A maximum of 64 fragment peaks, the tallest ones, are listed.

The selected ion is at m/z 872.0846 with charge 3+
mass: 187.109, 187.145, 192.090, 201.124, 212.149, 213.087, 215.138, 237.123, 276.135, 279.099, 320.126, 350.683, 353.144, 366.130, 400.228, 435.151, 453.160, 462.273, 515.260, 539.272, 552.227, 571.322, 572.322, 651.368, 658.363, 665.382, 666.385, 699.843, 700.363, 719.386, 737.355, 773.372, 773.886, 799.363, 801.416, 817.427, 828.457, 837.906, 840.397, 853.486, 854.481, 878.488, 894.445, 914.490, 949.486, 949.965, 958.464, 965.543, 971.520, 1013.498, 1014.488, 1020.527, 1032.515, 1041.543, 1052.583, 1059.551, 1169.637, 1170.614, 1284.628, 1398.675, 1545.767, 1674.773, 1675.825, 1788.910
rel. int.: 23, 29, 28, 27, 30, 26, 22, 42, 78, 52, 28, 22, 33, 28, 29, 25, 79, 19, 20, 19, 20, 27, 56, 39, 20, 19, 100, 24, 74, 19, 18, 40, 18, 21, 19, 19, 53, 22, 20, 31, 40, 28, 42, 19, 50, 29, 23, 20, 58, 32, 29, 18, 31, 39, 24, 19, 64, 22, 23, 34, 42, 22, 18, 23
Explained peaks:
212.149,y2
320.126,b3-H2O
366.130,int. SYD
400.228,y4
435.151,b4-H2O
453.160,b4
515.260,y5
552.227,b5
651.368,y6
699.843,y13^2
773.372,y14^2
837.906,y15^2
878.488,y8
894.445,y16^2
949.965,y17-NH3^2
958.464,y17^2
1041.543,y9
1284.628,y12
1398.675,y13
1545.767,y14
1674.773,y15
Sequences that fit: {"SSYDVFQLEFNDGAYNIK(+8)DSTGK(+8)": "99%"}
Modified residues: a heavy SILAC label on K18 and a heavy SILAC label on K23 | Molecular formula: C103[13C]12H168N24[15N]4O41 | Intensity explained: 32% | Cleavages seen: 14 of 22 | Protein: Fascin (FSCN1, Q16658) | Residues: 409-431 | Residues the ladder does not order: S1-D4, D12-A14, N16-I17, S20-T21, G22-K23

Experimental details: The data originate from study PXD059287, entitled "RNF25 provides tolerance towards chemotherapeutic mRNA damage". Biological source: Homo sapiens. The study asks how cells tolerate RNA damage caused by the chemotherapeutic nucleoside analogue azacytidine, and identifies RNF25 as a resistance factor and GCN1/GCN2 as mediators of the integrated stress response. Triple-SILAC-labelled HAP1 cells of different genotypes (control AAVS, RNF25, GCN1 or GCN2 knockout) were treated with cytidine or azacytidine for 4 hours. Labels were pooled, and ubiquitylome (diGly) and phosphoproteome enrichments were analysed. Experimental condition: strain: HAP1; material: cells; dose: 5 µM; time: 4 hours; extract: diGly (ubiquitin remnant) peptide enrichment. Protein digestion was performed with trypsin. Fragmentation: HCD; instrument: Q Exactive Plus.